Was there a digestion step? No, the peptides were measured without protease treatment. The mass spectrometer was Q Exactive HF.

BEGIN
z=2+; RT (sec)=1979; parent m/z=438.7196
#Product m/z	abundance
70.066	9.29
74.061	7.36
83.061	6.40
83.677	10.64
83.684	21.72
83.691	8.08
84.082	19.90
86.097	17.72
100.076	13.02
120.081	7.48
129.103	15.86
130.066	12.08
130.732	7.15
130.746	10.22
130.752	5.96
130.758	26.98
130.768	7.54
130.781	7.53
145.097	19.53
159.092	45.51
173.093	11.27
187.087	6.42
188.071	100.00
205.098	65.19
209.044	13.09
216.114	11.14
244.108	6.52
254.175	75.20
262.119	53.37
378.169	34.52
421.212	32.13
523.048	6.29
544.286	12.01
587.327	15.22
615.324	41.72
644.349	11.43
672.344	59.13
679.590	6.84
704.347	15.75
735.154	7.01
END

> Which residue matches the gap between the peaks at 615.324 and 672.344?
The observed gap, 57.020, agrees with the residue mass of glycine (G), 57.021.

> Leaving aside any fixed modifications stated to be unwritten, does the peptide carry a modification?
Nope.

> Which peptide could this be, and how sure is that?
ATSRGAAGW - 99%

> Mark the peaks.
y1 205.098, y2 262.119, y7 704.347, b2 173.093, b6 544.286, b7 615.324, b8 672.344, y1-H2O 187.087, y2-H2O 244.108, a2 145.097, a7 587.327, a8 644.349, imm. T 74.061, imm. W 159.092

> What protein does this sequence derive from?
Peroxynitrite isomerase THAP4 (THAP4, Q8WY91), residues 119 to 127.

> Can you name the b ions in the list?
b2, b6, b7 and b8.

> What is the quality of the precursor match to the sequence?
The calculated value is m/z 438.7198, and the resulting error is -0.4 ppm.

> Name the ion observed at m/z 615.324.
The ion b7 accounts for m/z 615.324: the first 7 residues (ATSRGAA), charge 1+.